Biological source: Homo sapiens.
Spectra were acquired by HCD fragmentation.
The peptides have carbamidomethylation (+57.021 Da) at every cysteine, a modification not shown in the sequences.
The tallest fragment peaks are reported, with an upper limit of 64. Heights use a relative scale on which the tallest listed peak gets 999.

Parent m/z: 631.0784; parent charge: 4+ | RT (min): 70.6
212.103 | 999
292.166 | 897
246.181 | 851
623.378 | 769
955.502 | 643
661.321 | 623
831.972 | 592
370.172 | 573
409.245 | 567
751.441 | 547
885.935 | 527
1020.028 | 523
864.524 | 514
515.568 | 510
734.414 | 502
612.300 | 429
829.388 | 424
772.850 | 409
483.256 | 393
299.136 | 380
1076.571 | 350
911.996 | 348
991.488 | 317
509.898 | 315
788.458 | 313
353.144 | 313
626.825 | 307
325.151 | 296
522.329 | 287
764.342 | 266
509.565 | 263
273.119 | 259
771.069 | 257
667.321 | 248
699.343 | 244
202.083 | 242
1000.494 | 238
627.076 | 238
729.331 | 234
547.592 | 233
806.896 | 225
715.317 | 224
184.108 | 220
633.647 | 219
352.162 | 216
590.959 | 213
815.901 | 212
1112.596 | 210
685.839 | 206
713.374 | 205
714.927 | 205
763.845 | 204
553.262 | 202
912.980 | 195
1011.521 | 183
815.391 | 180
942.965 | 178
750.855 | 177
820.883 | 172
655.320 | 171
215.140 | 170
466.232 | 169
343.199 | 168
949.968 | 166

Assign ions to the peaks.
184.11 is a2, 202.08 is int. NS, 212.10 is b2, 215.14 is int. TL, 246.18 is y2, 273.12 is int. NSA, 292.17 is int. YK, 299.14 is b3, 343.20 is int. LQT, 352.16 is b4-18, 353.14 is b4-17, 370.17 is b4, 409.25 is y3, 466.23 is b5-17, 483.26 is b5, 515.57 is b14^3+, 522.33 is y4, 553.26 is b15^3+, 590.96 is b16^3+, 612.30 is b6, 623.38 is y5, 626.83 is parent-17^4+, 627.08 is parent-17^4+ M+1, 633.65 is b17^3+, 667.32 is b18^3+, 699.34 is b7, 714.93 is y12^2+, 729.33 is b13^2+, 734.41 is y6-17, 751.44 is y6, 763.85 is b14-18^2+, 764.34 is b14-17^2+, 772.85 is b14^2+, 788.46 is y13^2+, 820.88 is b15-17^2+, 829.39 is b15^2+, 831.97 is y14^2+, 864.52 is y7, 885.94 is b16^2+, 912.00 is y15^2+, 949.97 is b17^2+, 955.50 is y16^2+, 991.49 is b18-18^2+, 1000.49 is b18^2+, 1011.52 is y17-17^2+, 1020.03 is y17^2+, 1076.57 is y18^2+

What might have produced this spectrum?
PNSALESCSFARHSLLQTLYKV
How sure: 0.99
Alternative assignments: none